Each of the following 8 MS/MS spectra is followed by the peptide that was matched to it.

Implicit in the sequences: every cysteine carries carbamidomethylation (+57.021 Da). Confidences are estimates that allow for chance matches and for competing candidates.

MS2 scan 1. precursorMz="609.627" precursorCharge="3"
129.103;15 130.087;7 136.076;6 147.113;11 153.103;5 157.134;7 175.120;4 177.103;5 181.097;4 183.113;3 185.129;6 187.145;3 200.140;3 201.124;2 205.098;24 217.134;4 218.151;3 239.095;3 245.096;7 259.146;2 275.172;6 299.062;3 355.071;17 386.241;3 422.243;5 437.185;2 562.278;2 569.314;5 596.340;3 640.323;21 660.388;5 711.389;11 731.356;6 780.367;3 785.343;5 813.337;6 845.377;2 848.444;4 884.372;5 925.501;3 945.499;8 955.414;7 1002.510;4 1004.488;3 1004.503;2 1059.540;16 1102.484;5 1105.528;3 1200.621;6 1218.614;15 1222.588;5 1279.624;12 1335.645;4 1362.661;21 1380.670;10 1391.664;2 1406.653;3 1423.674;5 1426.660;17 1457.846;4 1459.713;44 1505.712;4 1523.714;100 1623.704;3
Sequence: FGVPM(ox)GYGGPHAAFFGAK
Conf.: confident
Labelled peaks:
129.103: y(1)-H2O
130.087: y(1)-NH3
136.076: imm(Y)
147.113: y(1)
177.103: a(2)
200.140: y(2)-H2O
201.124: y(2)-NH3
205.098: b(2)
218.151: y(2)
245.096: int(PM(ox))
275.172: y(3)
422.243: y(4)
569.314: y(5)
711.389: y(7)
848.444: y(8)
945.499: y(9)
1002.510: y(10)
1059.540: y(11)
1222.588: y(12)
1279.624: y(13)
1362.661: y(14)-CH4SO
1426.660: y(14)
1459.713: y(15)-CH4SO
1523.714: y(15)

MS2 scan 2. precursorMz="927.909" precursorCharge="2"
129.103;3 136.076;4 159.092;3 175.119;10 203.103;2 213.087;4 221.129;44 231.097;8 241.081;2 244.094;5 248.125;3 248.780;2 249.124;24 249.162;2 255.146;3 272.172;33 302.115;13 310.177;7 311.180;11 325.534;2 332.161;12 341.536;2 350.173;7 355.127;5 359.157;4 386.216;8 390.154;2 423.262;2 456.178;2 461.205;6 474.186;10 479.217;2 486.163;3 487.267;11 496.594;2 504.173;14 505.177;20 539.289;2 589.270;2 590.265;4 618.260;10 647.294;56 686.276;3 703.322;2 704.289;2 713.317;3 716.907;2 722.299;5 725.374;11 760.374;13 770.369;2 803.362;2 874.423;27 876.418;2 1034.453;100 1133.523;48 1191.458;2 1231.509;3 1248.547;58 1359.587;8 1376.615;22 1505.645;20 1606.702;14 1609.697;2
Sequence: TFTEQDVCNICTNPR
Conf.: confident
Labelled peaks:
175.119: y(1)
203.103: int(TE-CO)
213.087: int(TE-H2O)
221.129: a(2)
231.097: int(TE)
244.094: int(QD)
249.124: b(2)
255.146: y(2)-NH3
272.172: y(2)
332.161: b(3)-H2O
350.173: b(3)
359.157: int(TEQ)
386.216: y(3)
461.205: b(4)-H2O
474.186: int(TEQD)
479.217: b(4)
487.267: y(4)
589.270: b(5)-H2O
647.294: y(5)
704.289: b(6)-H2O
722.299: b(6)
760.374: y(6)
803.362: b(7)-H2O
874.423: y(7)
1034.453: y(8)
1133.523: y(9)
1231.509: y(10)-NH3
1248.547: y(10)
1359.587: y(11)-NH3
1376.615: y(11)
1505.645: y(12)
1606.702: y(13)

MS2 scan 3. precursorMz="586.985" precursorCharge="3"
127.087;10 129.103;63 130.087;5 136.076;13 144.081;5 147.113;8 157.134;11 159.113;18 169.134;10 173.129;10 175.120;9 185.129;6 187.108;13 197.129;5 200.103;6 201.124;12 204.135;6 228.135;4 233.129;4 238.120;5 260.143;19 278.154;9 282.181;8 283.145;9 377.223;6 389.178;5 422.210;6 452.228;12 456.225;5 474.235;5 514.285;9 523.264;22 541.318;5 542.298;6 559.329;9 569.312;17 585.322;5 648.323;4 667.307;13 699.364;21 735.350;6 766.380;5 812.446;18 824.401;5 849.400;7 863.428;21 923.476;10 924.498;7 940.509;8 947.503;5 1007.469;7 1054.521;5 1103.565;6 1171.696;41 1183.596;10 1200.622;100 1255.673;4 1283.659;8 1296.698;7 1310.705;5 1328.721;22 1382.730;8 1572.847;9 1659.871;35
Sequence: VSLMKPYQINAHVMK
Conf.: confident
Labelled peaks:
129.103: y(1)-H2O
130.087: y(1)-NH3
136.076: imm(Y)
147.113: y(1)
159.113: a(2)
173.129: int(SL-CO)
187.108: b(2)
201.124: int(SL)
228.135: int(IN)
260.143: y(2)-H2O
278.154: y(2)
282.181: b(3)-H2O
377.223: y(3)
389.178: int(PYQ)
422.210: int(NAHV)
514.285: y(4)
541.318: b(5)-H2O
542.298: b(5)-NH3
559.329: b(5)
585.322: y(5)
699.364: y(6)
812.446: y(7)
923.476: y(8)-NH3
940.509: y(8)
947.503: b(8)
1103.565: y(9)
1183.596: y(10)-NH3
1200.622: y(10)
1328.721: y(11)
1382.730: b(12)
1572.847: y(13)
1659.871: y(14)

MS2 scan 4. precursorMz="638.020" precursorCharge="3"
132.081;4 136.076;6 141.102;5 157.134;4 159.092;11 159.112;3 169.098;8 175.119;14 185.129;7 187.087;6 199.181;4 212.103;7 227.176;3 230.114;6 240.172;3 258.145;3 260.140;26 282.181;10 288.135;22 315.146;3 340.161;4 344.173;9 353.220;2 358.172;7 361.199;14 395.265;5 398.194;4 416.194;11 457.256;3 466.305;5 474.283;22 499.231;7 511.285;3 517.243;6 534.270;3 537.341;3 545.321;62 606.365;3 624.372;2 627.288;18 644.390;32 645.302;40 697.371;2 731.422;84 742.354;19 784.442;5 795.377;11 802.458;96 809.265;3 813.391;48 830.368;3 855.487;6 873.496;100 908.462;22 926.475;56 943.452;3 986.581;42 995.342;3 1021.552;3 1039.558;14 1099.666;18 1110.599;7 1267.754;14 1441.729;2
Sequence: TWQTQPALLAASVALWR
Conf.: confident
Labelled peaks:
141.102: int(PA-CO)
157.134: int(AL-CO)
159.092: imm(W)
169.098: int(PA)
175.119: y(1)
185.129: int(AL)
199.181: int(LL-CO)
212.103: int(QT-H2O)
227.176: int(LL)
230.114: int(QT)
258.145: int(ASV)
260.140: a(2)
282.181: int(PAL)
288.135: b(2)
315.146: int(WQ)
340.161: int(QTQ-H2O)
344.173: y(2)-NH3
358.172: int(QTQ)
361.199: y(2)
395.265: int(PALL)
416.194: b(3)
457.256: y(3)-NH3
466.305: int(PALLA)
474.283: y(3)
499.231: b(4)-H2O
517.243: b(4)
537.341: int(PALLAA)
545.321: y(4)
627.288: b(5)-H2O
644.390: y(5)
645.302: b(5)
731.422: y(6)
742.354: b(6)
784.442: y(7)-H2O
795.377: b(7)-H2O
802.458: y(7)
813.391: b(7)
855.487: y(8)-H2O
873.496: y(8)
908.462: b(8)-H2O
926.475: b(8)
986.581: y(9)
1021.552: b(9)-H2O
1039.558: b(9)
1099.666: y(10)
1110.599: b(10)
1267.754: y(12)

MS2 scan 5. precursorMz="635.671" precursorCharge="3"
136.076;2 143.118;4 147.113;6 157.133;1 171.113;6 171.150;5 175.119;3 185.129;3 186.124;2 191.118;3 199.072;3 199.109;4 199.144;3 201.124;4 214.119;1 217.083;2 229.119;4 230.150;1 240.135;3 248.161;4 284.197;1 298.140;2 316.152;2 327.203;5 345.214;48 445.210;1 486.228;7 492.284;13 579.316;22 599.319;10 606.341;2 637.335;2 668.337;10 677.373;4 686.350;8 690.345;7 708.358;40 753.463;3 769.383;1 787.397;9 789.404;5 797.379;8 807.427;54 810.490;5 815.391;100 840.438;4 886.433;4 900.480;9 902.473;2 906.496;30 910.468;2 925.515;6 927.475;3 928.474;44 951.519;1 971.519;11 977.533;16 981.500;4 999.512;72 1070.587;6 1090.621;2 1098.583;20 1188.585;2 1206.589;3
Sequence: VRDDLSELAVVESFPTK
Conf.: confident
Labelled peaks:
143.118: int(AV-CO)
147.113: y(1)
157.133: int(LA-CO)
171.113: int(AV)
171.150: int(VV-CO)
185.129: int(LA)
199.072: int(SE-H2O)
199.109: int(PT)
199.144: int(VV)
201.124: int(LS)
217.083: int(SE)
229.119: int(DL)
230.150: y(2)-H2O
248.161: y(2)
284.197: int(LAV)
298.140: int(DLS-H2O)
316.152: int(DLS)
327.203: y(3)-H2O
345.214: y(3)
486.228: b(4)
492.284: y(4)
579.316: y(5)
599.319: b(5)
668.337: b(6)-H2O
686.350: b(6)
690.345: y(6)-H2O
708.358: y(6)
787.397: a(7)
797.379: b(7)-H2O
807.427: y(7)
815.391: b(7)
900.480: a(8)
906.496: y(8)
910.468: b(8)-H2O
928.474: b(8)
971.519: a(9)
977.533: y(9)
981.500: b(9)-H2O
999.512: b(9)
1070.587: a(10)
1090.621: y(10)
1098.583: b(10)

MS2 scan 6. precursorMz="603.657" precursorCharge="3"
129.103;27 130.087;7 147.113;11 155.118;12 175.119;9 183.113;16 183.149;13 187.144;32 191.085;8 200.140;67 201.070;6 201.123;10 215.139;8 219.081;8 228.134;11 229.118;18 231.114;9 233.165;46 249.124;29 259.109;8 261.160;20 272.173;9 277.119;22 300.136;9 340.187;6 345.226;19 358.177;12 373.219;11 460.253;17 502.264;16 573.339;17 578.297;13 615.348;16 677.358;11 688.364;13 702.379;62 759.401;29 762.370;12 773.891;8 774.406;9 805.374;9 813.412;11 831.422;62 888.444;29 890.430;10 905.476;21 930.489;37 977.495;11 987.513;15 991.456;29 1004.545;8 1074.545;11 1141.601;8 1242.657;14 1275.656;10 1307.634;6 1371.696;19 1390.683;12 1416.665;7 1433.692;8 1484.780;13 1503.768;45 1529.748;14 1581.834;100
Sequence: NLPIETHVMDLEAAKK
Conf.: confident
Labelled peaks:
129.103: y(1)-H2O
130.087: y(1)-NH3
147.113: y(1)
200.140: a(2)
228.134: b(2)
340.187: int(PIE)
578.297: int(PIETH)
677.358: int(PIETHV)
888.444: y(8)-NH3
905.476: y(8)
987.513: y(9)-NH3
1004.545: y(9)
1141.601: y(10)
1242.657: y(11)
1371.696: y(12)
1484.780: y(13)
1581.834: y(14)

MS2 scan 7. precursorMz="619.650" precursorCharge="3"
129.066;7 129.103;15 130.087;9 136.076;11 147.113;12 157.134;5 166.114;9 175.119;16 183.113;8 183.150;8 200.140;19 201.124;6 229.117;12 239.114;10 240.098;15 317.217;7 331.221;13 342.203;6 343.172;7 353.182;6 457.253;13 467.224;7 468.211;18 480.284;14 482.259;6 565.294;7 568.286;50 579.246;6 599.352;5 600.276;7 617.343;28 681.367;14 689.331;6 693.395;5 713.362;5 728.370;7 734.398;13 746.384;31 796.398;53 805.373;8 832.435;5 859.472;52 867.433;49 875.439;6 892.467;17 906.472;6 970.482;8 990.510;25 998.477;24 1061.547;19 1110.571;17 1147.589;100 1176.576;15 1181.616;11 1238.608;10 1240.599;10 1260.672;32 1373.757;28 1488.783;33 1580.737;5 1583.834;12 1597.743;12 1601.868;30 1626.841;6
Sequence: GREPQLDAMLEHYGIK
Conf.: confident
Labelled peaks:
129.103: y(1)-H2O
130.087: y(1)-NH3
136.076: imm(Y)
147.113: y(1)
201.124: int(LD-CO)
229.117: int(LD)
317.217: y(3)
343.172: b(3)
480.284: y(4)
568.286: b(5)
617.343: y(5)
681.367: b(6)
689.331: b(12)²⁺
728.370: y(6)-H2O
746.384: y(6)
796.398: b(7)
859.472: y(7)
867.433: b(8)
970.482: a(9)
990.510: y(8)
998.477: b(9)
1061.547: y(9)
1176.576: y(10)
1240.599: b(11)
1580.737: b(14)-NH3
1597.743: b(14)

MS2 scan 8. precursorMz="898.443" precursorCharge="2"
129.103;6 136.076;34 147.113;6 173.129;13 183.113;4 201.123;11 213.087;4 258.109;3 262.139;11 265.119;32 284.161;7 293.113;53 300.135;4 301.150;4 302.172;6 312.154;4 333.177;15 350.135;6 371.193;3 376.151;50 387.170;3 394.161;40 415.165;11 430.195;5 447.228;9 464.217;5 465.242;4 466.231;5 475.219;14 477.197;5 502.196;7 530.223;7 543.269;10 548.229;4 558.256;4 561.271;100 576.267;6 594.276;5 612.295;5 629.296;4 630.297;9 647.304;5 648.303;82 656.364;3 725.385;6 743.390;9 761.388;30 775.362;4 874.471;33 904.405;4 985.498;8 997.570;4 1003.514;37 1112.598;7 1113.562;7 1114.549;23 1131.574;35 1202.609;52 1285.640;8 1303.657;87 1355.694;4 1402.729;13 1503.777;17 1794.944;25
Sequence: YETVTAQELLSPMADK
Conf.: confident
Labelled peaks:
129.103: y(1)-H2O
136.076: imm(Y)
147.113: y(1)
173.129: int(TV-CO)
183.113: int(TV-H2O)
201.123: int(TV)
258.109: int(QE)
262.139: y(2)
265.119: a(2)
284.161: int(TVT-H2O)
293.113: b(2)
300.135: int(PMA)
301.150: int(TAQ)
302.172: int(TVT)
333.177: y(3)
371.193: int(QEL)
376.151: b(3)-H2O
387.170: int(SPMA)
394.161: b(3)
415.165: int(PMAD)
430.195: int(TAQE)
464.217: y(4)
475.219: b(4)-H2O
561.271: y(5)
576.267: b(5)-H2O
594.276: b(5)
630.297: y(6)-H2O
647.304: b(6)-H2O
648.303: y(6)
761.388: y(7)
775.362: b(7)-H2O
874.471: y(8)
904.405: b(8)-H2O
985.498: y(9)-H2O
1003.514: y(9)
1113.562: y(10)-H2O
1114.549: y(10)-NH3
1131.574: y(10)
1202.609: y(11)
1285.640: y(12)-H2O
1303.657: y(12)
1402.729: y(13)
1503.777: y(14)

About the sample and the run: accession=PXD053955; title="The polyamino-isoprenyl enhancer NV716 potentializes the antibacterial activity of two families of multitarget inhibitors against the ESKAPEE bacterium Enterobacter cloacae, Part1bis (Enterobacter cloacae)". The sample was obtained from Enterobacter cloacae. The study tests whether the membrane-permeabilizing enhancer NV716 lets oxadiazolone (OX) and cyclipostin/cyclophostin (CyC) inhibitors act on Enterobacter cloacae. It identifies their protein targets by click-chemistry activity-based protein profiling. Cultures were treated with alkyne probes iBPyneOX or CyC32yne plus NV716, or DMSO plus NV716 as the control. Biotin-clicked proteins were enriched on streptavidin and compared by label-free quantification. The digestion used trypsin. Data acquired on Q Exactive Plus. The software merged each recognised isotope cluster into one peak at charge 1.